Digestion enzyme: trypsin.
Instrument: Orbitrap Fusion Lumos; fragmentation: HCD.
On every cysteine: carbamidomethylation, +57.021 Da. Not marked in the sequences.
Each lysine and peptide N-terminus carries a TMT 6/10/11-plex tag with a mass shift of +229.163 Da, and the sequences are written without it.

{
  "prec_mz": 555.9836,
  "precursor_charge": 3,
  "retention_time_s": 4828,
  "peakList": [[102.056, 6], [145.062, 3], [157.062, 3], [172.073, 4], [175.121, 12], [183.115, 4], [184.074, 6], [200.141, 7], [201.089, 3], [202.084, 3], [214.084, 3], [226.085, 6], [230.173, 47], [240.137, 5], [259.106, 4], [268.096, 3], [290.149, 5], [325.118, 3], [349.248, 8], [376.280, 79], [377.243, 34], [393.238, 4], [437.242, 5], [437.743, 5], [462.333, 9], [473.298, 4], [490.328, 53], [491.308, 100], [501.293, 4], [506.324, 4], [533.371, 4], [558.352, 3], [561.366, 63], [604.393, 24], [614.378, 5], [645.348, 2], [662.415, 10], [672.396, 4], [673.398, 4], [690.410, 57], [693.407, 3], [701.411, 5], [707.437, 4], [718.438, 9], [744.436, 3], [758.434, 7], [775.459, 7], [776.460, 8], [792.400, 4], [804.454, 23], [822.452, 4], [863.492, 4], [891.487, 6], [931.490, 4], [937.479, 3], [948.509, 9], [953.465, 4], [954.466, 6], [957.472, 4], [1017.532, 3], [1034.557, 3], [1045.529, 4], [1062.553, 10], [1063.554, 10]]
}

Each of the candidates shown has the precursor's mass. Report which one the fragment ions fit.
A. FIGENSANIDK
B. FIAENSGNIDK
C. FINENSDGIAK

Choice B, FIAENSGNIDK. Ion types: b and y; matched: 9 for A, 13 for B and 5 for C.

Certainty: 99%
Fragment matches:
m/z 491.31: y2
m/z 376.28: y1
m/z 561.37: b3
m/z 690.41: b4
m/z 490.33: b2
m/z 230.17: tag ion
m/z 377.24: b1
m/z 604.39: y3
m/z 804.45: b5
m/z 662.42: a4
m/z 1063.55: b8 13C
m/z 1062.55: b8
m/z 948.51: b7
m/z 718.44: y4
m/z 462.33: a2
m/z 349.25: a1
m/z 776.46: a5
m/z 775.46: y5
m/z 758.43: y5-NH3
m/z 102.06: immonium E
m/z 184.07: internal-NS-H2O
m/z 891.49: b6
m/z 701.41: y4-NH3
m/z 863.49: a6
m/z 533.37: a3
m/z 172.07: internal-GN
m/z 259.11: internal-NSG
m/z 473.30: y2-H2O
m/z 672.40: b4-H2O
m/z 1045.53: b8-NH3
m/z 931.49: b7-NH3
m/z 145.06: internal-SG
m/z 202.08: internal-NS
m/z 201.09: internal-AE
m/z 1034.56: a8